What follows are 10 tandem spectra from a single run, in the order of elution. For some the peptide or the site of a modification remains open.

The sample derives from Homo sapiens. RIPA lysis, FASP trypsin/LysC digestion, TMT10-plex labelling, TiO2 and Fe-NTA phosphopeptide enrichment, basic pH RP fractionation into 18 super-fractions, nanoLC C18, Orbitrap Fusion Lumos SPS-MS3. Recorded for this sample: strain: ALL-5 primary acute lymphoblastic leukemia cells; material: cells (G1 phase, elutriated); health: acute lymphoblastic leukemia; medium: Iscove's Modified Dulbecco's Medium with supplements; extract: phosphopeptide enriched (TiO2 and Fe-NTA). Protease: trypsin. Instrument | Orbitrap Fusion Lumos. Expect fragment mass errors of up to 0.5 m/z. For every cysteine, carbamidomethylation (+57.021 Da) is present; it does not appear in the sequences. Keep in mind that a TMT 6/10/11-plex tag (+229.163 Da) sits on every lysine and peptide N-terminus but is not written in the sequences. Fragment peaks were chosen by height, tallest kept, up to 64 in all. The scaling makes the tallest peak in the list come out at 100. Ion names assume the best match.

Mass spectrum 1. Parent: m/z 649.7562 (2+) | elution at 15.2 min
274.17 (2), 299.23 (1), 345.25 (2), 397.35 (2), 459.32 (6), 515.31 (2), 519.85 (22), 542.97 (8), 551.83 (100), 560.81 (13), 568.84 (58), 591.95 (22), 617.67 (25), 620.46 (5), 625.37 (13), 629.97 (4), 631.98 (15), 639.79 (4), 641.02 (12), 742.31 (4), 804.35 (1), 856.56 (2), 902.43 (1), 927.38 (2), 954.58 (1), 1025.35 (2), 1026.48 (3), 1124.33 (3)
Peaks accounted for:
y2 274.17
y3 345.25
y4 459.32
b6 1025.35
b7 1124.33
y7-H3PO4 804.35
b4-H3PO4 742.31
b6-H3PO4 927.38
b7-H3PO4 1026.48
prec-H2O++ 641.02
Top candidate: S(+79.97)M(+15.99)S(+79.97)ENAVR
How sure: 0.90

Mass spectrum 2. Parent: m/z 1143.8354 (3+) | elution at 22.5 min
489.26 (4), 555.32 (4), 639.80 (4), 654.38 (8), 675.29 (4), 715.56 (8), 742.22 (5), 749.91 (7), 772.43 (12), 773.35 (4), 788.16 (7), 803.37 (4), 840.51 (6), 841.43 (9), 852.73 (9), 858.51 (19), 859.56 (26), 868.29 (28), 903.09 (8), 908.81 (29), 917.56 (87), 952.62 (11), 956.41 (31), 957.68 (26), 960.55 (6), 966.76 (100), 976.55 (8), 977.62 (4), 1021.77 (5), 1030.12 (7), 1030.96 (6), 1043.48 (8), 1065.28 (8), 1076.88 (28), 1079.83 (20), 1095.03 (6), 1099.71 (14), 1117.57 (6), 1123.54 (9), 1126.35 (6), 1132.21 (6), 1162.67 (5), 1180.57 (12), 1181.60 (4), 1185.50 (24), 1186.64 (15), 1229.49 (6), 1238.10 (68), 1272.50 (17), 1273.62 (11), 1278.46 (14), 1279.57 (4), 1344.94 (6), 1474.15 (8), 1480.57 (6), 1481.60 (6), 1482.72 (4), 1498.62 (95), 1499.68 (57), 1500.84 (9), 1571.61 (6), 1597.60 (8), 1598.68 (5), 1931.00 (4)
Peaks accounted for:
y4 489.26
y7 772.43
y8 859.56
y9 960.55
y11 1185.50
y12 1272.50
y14 1498.62
y14++ 749.91
y15 1597.60
y20++ 1076.88
y25++ 1344.94
b4 742.22
b5 841.43
b6 956.41
b9 1278.46
b13++ 852.73
b15++ 966.76
b17++ 1079.83
y14-H2O 1480.57
y14-NH3 1481.60
b6-H3PO4 858.51
b8-H3PO4 1043.48
b9-H3PO4 1180.57
b11-H3PO4++ 675.29
b13-H3PO4++ 803.37
b14-H3PO4++ 868.29
b15-H2O++ 957.68
b16-H3PO4 1931.00
b19-H2O++ 1162.67
y7 isotope 773.35
b9-H3PO4 isotope 1181.60
y12 isotope 1273.62
b9 isotope 1279.57
y14-NH3 isotope 1482.72
y14 isotope 1499.68
y15 isotope 1598.68
Top candidate: S(+79.97)SEEVDGQHPAQEEVPESPQTSGPEAENR
How sure: 0.60
Could also be: SS(+79.97)EEVDGQHPAQEEVPESPQTSGPEAENR 0.40

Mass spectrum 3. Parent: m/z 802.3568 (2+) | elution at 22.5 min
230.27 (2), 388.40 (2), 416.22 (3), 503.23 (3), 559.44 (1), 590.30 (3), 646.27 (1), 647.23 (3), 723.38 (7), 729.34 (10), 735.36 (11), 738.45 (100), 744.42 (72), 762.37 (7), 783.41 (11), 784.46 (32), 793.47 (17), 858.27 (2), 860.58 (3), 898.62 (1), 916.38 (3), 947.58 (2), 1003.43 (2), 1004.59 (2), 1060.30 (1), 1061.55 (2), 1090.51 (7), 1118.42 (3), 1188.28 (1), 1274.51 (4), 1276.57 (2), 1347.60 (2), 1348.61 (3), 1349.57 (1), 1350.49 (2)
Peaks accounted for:
y8 744.42
b1 416.22
b2 503.23
b3 590.30
b4 647.23
b7 860.58
b8 947.58
b9 1004.59
b10 1061.55
b11 1118.42
y7-H3PO4 559.44
y8-H3PO4 646.27
y9-H2O 783.41
y12-H3PO4 916.38
y13-H3PO4 1003.43
y14-H3PO4 1090.51
b5-NH3 729.34
b13-H3PO4 1274.51
prec-H2O++ 793.47
Top candidate: WSSGVGGSGGGSS(+79.97)GR
How sure: 0.50
Could also be: WSSGVGGSGGGS(+79.97)SGR 0.45

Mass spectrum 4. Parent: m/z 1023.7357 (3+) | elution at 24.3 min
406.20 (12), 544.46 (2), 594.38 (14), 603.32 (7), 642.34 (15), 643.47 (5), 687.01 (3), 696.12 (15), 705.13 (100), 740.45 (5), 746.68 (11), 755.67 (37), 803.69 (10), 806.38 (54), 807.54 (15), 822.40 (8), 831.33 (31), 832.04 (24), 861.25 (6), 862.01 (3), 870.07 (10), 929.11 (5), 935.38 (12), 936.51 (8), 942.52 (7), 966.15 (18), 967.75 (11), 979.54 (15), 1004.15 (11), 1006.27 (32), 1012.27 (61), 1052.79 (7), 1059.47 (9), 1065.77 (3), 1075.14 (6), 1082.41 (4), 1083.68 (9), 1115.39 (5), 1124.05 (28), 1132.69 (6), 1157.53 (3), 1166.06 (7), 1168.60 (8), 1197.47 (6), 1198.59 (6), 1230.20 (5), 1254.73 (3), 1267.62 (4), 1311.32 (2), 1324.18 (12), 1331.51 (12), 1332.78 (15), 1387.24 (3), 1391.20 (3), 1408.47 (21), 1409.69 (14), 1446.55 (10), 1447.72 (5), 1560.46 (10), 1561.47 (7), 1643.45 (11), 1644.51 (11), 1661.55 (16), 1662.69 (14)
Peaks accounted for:
y4 406.20
y6 594.38
y8 806.38
y9 935.38
y10 1082.41
y11 1197.47
y12 1311.32
y13 1408.47
y13++ 705.13
y14++ 755.67
y16++ 870.07
b4 740.45
b6 966.15
b8 1168.60
b9 1331.51
b10 1446.55
b11 1560.46
b12 1661.55
b12++ 831.33
b21++ 1332.78
y17-H2O++ 942.52
b4-H3PO4 642.34
b12-H2O++ 822.40
b17-H3PO4++ 1083.68
b4-H3PO4 isotope 643.47
y8 isotope 807.54
y9 isotope 936.51
b10 isotope 1447.72
b11 isotope 1561.47
b12 isotope 1662.69
Top candidate: QNS(+79.97)TPESDYDNTPNDM(+15.99)EPDGMGSSR
How sure: 0.98

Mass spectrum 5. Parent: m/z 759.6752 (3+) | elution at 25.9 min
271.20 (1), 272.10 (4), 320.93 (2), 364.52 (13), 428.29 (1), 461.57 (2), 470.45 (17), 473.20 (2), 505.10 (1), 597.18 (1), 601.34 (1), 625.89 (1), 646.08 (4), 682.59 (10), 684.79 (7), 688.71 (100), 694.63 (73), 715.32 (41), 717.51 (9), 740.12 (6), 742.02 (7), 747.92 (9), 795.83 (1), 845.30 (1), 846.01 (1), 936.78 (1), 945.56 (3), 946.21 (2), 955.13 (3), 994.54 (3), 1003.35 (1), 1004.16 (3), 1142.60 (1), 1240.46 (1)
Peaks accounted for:
y2 272.10
y6++ 364.52
y8++ 470.45
y11++ 646.08
b3-H3PO4 473.20
b4-H3PO4 601.34
b11-H3PO4 1240.46
b17-H2O++ 994.54
Top candidate: S(+79.97)SSQSGSGPSS(+79.97)PDSVLRPR
How sure: 0.25
Could also be: SSS(+79.97)QSGSGPSS(+79.97)PDSVLRPR 0.20; SS(+79.97)SQSGSGPSS(+79.97)PDSVLRPR 0.20; SSSQS(+79.97)GSGPSS(+79.97)PDSVLRPR 0.15

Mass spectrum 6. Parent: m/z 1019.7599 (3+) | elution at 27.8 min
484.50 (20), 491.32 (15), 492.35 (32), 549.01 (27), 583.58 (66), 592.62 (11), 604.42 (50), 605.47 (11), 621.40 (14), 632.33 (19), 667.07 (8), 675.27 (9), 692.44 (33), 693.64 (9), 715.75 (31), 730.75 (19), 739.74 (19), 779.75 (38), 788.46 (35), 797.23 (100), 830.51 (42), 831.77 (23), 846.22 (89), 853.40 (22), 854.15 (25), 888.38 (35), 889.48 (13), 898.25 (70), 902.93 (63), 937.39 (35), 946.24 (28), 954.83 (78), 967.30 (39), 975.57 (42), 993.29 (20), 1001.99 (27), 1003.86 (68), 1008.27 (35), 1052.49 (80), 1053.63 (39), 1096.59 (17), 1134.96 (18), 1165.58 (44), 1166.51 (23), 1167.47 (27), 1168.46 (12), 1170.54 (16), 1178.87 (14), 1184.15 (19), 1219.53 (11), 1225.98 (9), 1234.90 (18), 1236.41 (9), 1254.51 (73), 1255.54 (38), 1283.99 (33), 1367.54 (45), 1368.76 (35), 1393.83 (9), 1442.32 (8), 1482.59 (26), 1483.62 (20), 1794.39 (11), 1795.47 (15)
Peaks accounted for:
y4 492.35
y5 621.40
y6 692.44
y9 1052.49
y10 1167.47
y11 1254.51
y12 1367.54
y13 1482.59
y16++ 898.25
b2 491.32
b3 604.42
b5 830.51
b6++ 484.50
b7 1096.59
b7++ 549.01
b11++ 788.46
b12++ 846.22
b14++ 946.24
b15++ 1003.86
b23++ 1442.32
b8-H3PO4 1165.58
b8-H3PO4++ 583.58
b11-H3PO4++ 739.74
b13-H3PO4++ 853.40
b15-H3PO4++ 954.83
y20++ or y21-H3PO4++ 1178.87
b20-H3PO4++ or y22-H3PO4++ 1234.90
y22++ or b20++ 1283.99
b3 isotope 605.47
y6 isotope 693.64
y9 isotope 1053.63
b8-H3PO4 isotope 1166.51
y10 isotope 1168.46
y11 isotope 1255.54
y13 isotope 1483.62
Top candidate: CTLPEHES(+79.97)PSQDISDACEAESTER
How sure: 0.85
Could also be: CTLPEHESPS(+79.97)QDISDACEAESTER 0.10

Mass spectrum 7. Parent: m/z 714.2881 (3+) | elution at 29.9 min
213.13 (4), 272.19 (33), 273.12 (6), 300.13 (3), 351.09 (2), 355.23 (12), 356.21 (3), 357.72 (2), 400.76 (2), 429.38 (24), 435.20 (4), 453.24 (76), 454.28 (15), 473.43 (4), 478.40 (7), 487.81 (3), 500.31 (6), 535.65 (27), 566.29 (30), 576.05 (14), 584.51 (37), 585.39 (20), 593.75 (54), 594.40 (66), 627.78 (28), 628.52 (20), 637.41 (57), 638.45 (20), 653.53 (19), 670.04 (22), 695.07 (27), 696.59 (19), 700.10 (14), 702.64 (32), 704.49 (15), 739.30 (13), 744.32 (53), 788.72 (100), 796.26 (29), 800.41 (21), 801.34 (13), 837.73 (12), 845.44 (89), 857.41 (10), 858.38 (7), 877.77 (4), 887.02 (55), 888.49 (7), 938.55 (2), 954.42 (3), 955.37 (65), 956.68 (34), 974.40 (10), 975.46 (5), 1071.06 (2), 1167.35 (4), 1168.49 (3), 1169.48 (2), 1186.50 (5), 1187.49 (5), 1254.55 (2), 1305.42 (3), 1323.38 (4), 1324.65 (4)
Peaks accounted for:
y2 272.19
y3 453.24
y4 566.29
y5 637.41
y6 800.41
y6++ 400.76
y8 974.40
y8++ 487.81
y10 1186.50
y10++ 593.75
y12++ 700.10
b6 955.37
b8 1167.35
b8++ 584.51
b9 1254.55
b9++ 627.78
b12++ 788.72
y3-H3PO4 355.23
y3-H2O 435.20
b6-H3PO4 857.41
b7-H3PO4 954.42
b8-H3PO4++ 535.65
b12-H3PO4++ 739.30
b13-H3PO4++ 796.26
b6-H3PO4++ or b2-H2O 429.38
y3-H3PO4 isotope 356.21
y3 isotope 454.28
y5 isotope 638.45
y6 isotope 801.34
b6-H3PO4 isotope 858.38
y8 isotope 975.46
Top candidate: GCES(+79.97)PDPDSSYALT(+79.97)PR
How sure: 0.99

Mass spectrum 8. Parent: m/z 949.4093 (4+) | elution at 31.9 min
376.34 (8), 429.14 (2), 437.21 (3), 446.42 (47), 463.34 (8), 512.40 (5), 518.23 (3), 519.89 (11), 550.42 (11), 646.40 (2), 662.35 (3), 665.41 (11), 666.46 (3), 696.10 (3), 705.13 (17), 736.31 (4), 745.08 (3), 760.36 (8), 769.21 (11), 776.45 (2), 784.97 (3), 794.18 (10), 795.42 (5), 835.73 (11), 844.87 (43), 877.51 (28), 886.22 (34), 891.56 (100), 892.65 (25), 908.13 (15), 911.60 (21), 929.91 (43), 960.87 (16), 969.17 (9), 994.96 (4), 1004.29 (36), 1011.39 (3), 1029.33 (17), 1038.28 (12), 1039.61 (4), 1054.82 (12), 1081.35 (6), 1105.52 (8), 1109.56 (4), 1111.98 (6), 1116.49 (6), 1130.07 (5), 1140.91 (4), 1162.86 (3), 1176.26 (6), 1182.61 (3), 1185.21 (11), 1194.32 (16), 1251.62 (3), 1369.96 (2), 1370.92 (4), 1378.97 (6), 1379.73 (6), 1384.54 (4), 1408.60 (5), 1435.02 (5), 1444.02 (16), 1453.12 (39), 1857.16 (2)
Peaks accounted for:
y1 376.34
y2 463.34
y3 550.42
y4 665.41
y6 891.56
y7 1038.28
y7++ 519.89
y8 1109.56
y11 1408.60
y11++ 705.13
y12++ 769.21
y16++ 960.87
y17++ 1004.29
y18++ 1054.82
y19++ 1105.52
y20++ 1162.86
b4 760.36
b8 1182.61
b10 1384.54
b19++ 1130.07
b20++ 1194.32
y5-H2O 776.45
b4-H3PO4 662.35
b9-H2O 1251.62
b20-H2O++ 1185.21
y6++ or y2-NH3 446.42
y5 or b12++ 794.18
b25-H2O++ or b25-NH3++ 1444.02
y4 isotope 666.46
y6 isotope 892.65
Top candidate: T(+79.97)DSFSSM(+15.99)TSDSDTTSPTGQQPSDAFPEDSSK
How sure: 0.35
Could also be: TDS(+79.97)FSSM(+15.99)TSDSDTTSPTGQQPSDAFPEDSSK 0.30; TDSFS(+79.97)SM(+15.99)TSDSDTTSPTGQQPSDAFPEDSSK 0.15; TDSFSS(+79.97)M(+15.99)TSDSDTTSPTGQQPSDAFPEDSSK 0.10

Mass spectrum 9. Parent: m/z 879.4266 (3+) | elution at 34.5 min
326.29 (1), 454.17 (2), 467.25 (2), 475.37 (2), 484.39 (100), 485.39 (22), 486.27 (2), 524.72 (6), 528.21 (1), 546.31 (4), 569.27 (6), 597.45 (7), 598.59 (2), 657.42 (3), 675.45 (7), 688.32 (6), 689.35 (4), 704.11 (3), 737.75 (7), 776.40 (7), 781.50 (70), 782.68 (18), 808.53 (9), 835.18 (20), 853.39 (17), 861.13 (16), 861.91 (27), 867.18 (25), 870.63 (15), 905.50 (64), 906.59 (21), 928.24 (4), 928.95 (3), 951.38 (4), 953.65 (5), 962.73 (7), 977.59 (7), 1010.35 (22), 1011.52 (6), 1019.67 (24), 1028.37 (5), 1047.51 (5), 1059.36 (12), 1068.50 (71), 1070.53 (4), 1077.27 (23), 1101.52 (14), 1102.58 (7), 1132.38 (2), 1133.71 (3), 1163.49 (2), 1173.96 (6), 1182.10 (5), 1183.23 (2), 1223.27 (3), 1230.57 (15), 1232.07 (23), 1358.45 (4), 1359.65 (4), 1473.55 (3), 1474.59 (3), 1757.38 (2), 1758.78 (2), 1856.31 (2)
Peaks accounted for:
y4 484.39
y5 597.45
y7 781.50
y10 1163.49
y12++ 704.11
b3 475.37
b4 546.31
b5 675.45
b6 776.40
b7 905.50
b9 1101.52
b10 1230.57
b12 1473.55
b18++ 1077.27
b20++ 1182.10
b21++ 1232.07
y4-NH3 467.25
b5-H2O 657.42
y4 isotope 485.39
y5 isotope 598.59
y7 isotope 782.68
b7 isotope 906.59
b9 isotope 1102.58
b12 isotope 1474.59
Top candidate: SGTAETEPVEQDSS(+79.97)QPSLPLVR
How sure: 0.60
Could also be: SGTAETEPVEQDS(+79.97)SQPSLPLVR 0.35

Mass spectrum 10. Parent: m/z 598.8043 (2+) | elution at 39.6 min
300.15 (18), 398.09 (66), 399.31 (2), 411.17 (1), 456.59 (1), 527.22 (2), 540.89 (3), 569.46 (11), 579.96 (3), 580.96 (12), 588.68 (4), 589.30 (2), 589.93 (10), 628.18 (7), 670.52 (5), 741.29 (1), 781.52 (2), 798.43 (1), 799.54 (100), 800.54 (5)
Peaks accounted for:
y3 398.09
y4 527.22
y5 628.18
y6 741.29
b3 569.46
b4 670.52
b5 799.54
y3-H3PO4 300.15
b5-H2O 781.52
prec-H2O++ 589.93
b5 isotope 800.54
Top candidate: IIITEPS(+79.97)D
How sure: 0.99